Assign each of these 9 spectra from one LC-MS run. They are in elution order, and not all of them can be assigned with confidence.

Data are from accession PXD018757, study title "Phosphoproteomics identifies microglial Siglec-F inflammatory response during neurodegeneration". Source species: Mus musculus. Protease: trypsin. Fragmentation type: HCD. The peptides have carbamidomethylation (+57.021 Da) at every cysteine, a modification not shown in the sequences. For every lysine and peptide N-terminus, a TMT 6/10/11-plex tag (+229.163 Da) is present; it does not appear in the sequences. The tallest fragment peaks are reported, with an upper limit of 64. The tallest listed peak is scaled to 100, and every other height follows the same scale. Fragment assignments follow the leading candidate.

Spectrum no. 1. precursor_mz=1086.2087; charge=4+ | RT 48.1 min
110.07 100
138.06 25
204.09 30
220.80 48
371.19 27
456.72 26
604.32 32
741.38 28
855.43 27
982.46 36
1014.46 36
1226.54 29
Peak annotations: immonium H = 110.07, y17-98^2 = 1014.46, b4 = 604.32, b5 = 741.38, b6 = 855.43, b5^2 = 371.19, b7^2 = 456.72
Rank 1: TGSEHNGPM[Oxidation]DGQSGSETSPDPPKGSSQHTDS[Phospho]GEM[Oxidation]EVD [doubtful]; or TGSEHNGPM[Oxidation]DGQSGSETSPDPPKGSS[Phospho]QHTDSGEM[Oxidation]EVD [doubtful]; or TGSEHNGPM[Oxidation]DGQSGSETSPDPPKGS[Phospho]SQHTDSGEM[Oxidation]EVD [doubtful]; or TGSEHNGPM[Oxidation]DGQSGSETSPDPPKGSSQHT[Phospho]DSGEM[Oxidation]EVD [doubtful]
The site of the modification is ambiguous.

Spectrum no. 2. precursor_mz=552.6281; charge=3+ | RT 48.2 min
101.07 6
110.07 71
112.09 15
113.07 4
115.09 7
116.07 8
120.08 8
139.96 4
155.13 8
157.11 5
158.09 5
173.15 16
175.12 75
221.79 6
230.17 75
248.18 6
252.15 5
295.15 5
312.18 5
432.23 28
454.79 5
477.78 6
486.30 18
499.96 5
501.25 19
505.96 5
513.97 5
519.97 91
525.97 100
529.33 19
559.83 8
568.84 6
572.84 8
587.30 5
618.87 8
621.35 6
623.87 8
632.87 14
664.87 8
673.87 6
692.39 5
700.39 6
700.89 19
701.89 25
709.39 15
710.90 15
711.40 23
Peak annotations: p-98^3 = 519.97, y1 = 175.12, whole tag = 230.17, immonium H = 110.07, b2 = 432.23, b3-98 = 501.25, y6^2 = 529.33, b5-98^2 = 486.30, immonium R-17 = 112.09, b7-98^2 = 623.87, immonium F = 120.08, b6-98^2 = 559.83, y8-98^2 = 621.35, immonium Q = 101.07, y1-18 = 157.11, y2-17 = 295.15, y1-17 = 158.09, b8-98^2 = 692.39, y2 = 312.18, y4 = 587.30
Rank 1: SDS[Phospho]IKFQHR [fairly confident]

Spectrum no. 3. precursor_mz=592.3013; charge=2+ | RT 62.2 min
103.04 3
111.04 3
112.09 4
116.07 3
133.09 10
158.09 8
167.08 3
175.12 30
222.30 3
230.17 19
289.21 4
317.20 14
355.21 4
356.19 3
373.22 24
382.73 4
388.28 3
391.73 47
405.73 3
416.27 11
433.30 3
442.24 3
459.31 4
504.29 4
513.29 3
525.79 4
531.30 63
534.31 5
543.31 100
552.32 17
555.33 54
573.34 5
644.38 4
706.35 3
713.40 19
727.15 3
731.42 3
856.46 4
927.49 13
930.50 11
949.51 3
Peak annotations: p-98^2 = 543.31, b3 = 531.30, y5-98 = 555.33, y1 = 175.12, y3 = 373.22, b5-98 = 713.40, whole tag = 230.17, b1 = 317.20, b2 = 416.27, y1-17 = 158.09, b4 = 644.38, immonium R-17 = 112.09, a1 = 289.21, y3-18 = 355.21, y3-17 = 356.19, a2 = 388.28, b3-18 = 513.29, y4-98 = 442.24
Rank 1: SVDIS[Phospho]PTR [confident]

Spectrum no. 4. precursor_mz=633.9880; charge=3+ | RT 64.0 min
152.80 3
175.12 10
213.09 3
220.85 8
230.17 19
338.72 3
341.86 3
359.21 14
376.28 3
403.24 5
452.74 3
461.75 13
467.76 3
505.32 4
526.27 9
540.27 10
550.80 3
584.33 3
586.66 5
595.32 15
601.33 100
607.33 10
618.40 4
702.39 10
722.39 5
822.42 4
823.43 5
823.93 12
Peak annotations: whole tag = 230.17, b1 = 359.21, y1 = 175.12, b4 = 702.39, y5^2 = 403.24, y11-98^2 = 722.39, y8-98^2 = 550.80, y4^2 = 338.72, y6^2 = 467.76
Rank 1: ELETPS[Phospho]EEKSGR [confident]

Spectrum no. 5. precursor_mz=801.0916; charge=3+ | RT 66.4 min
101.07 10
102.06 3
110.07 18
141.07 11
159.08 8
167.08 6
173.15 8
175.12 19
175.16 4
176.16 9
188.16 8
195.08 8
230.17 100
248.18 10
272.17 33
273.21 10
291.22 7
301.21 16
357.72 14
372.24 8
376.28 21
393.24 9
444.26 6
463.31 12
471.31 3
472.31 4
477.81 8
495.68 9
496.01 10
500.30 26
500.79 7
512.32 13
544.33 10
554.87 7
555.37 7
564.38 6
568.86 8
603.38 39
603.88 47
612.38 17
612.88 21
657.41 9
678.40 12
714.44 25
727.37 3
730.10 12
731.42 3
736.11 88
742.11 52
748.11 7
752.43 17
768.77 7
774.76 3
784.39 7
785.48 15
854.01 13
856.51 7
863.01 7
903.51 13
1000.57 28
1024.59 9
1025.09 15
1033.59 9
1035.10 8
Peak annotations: whole tag = 230.17, y7 = 1000.57, b3 = 500.30, y1 = 376.28, b1 = 301.21, y6 = 903.51, b6-98^2 = 512.32, y4 = 678.40, y2 = 463.31, immonium Q = 101.07, a1 = 273.21, b5^2 = 477.81, b7-98^2 = 568.86, b2 = 372.24, y7^2 = 500.79, a3 = 472.31
Rank 1: AAQPKS[Phospho]LS[Phospho]PPQSQSK [confident]

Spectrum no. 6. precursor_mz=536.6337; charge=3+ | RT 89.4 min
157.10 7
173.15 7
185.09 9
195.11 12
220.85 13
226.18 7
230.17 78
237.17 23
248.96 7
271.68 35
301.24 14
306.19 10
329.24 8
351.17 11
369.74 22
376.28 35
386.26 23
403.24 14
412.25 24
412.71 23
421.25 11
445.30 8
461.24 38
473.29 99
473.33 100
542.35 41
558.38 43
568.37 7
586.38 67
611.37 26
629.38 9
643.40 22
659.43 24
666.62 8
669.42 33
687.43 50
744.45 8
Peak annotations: y2 = 473.33, b3 = 473.29, whole tag = 230.17, b4 = 586.38, b5 = 687.43, a4 = 558.38, y3-98 = 542.35, y6^2 = 461.24, y3-98^2 = 271.68, y1 = 376.28, b5-18 = 669.42, y6-98^2 = 412.25, a5 = 659.43, b2 = 386.26, y2^2 = 237.17, y5^2 = 412.71, a1 = 301.24, PP internal = 195.11, PS internal = 185.09, y4-98 = 629.38, a3 = 445.30, b1 = 329.24, b4-18 = 568.37, PS-28 internal = 157.10
Rank 1: VGSLTPPSS[Phospho]PK [fairly confident]

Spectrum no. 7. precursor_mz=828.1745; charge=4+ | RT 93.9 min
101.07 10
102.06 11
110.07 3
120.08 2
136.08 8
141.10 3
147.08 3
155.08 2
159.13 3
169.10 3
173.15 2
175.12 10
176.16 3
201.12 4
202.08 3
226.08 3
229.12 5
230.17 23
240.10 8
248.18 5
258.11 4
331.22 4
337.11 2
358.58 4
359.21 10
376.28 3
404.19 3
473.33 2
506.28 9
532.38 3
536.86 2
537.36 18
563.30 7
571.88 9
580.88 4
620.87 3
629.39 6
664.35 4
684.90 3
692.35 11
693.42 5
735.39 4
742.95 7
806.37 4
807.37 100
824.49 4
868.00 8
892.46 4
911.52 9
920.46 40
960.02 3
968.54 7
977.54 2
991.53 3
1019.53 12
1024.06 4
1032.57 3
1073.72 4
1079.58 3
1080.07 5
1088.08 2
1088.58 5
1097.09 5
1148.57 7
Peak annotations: b5 = 807.37, b6 = 920.46, whole tag = 230.17, y5^2 = 537.36, b7 = 1019.53, immonium E = 102.06, b4 = 692.35, immonium Q = 101.07, y1 = 175.12, b1 = 359.21, y6-98^2 = 571.88, b2 = 506.28, y12-98^2 = 911.52, immonium Y = 136.08, EQ-18 internal = 240.10, y11-98^2 = 868.00, y13-98^2 = 968.54, b3 = 563.30, b8 = 1148.57, y9-98^2 = 742.95, y7-98^2 = 629.39, DL internal = 229.12, y8-98^2 = 693.42, y15-98^2 = 1097.09, y5 = 1073.72, a1 = 331.22, y5^3 = 358.58, y10-98^2 = 824.49, EQ internal = 258.11, a4 = 664.35, DL-28 internal = 201.12, a6 = 892.46, y6^2 = 620.87, y14-98^2 = 1032.57, NS internal = 202.08, a7 = 991.53, y2 = 532.38, immonium F = 120.08
Rank 1: EFGEDLVEQNSSYVQDS[Phospho]PSKKR [confident]

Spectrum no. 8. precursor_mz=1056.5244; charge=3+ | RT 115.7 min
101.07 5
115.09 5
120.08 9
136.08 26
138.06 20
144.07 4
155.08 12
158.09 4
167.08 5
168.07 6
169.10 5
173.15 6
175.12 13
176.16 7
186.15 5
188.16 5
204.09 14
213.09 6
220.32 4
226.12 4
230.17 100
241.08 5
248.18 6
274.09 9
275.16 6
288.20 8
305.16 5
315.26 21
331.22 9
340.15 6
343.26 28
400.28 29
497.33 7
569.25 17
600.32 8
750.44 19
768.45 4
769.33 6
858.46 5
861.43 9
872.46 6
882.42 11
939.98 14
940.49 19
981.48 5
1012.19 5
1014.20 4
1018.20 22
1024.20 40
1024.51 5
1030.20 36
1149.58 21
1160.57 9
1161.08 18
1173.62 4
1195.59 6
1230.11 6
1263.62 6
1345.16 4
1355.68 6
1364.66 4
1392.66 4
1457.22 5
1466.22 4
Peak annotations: whole tag = 230.17, b2 = 400.28, b1 = 343.26, a1 = 315.26, y10 = 1149.58, y14^2+i = 940.49, b6-98 = 750.44, y4 = 569.25, y14^2 = 939.98, y1 = 175.12, y7 = 882.42, y19^2 = 1160.57, immonium F = 120.08, b3 = 497.33, y11 = 1263.62, y6 = 769.33, y2-17 = 305.16, y8 = 981.48, y16-17^2 = 1024.51, y1-17 = 158.09, y12 = 1392.66
Rank 1: LGPPSS[Phospho]PSAADKEENPAVLAESCFR [leaning]; or LGPPS[Phospho]SPSAADKEENPAVLAESCFR [doubtful]; or LGPPSSPS[Phospho]AADKEENPAVLAESCFR [doubtful]
The site of the modification is ambiguous.

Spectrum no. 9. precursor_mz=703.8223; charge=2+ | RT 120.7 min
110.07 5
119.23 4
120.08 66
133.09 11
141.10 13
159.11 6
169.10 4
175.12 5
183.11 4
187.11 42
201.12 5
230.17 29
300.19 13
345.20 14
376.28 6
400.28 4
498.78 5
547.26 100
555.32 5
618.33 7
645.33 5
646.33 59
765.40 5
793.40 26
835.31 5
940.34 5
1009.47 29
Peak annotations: b3 = 547.26, immonium F = 120.08, b4 = 646.33, y2-98 = 187.11, b7 = 1009.47, whole tag = 230.17, b5 = 793.40, b1 = 345.20, y3-98 = 300.19, a4 = 618.33, a5 = 765.40
Rank 1: DSDVFTDLS[Phospho]V [confident]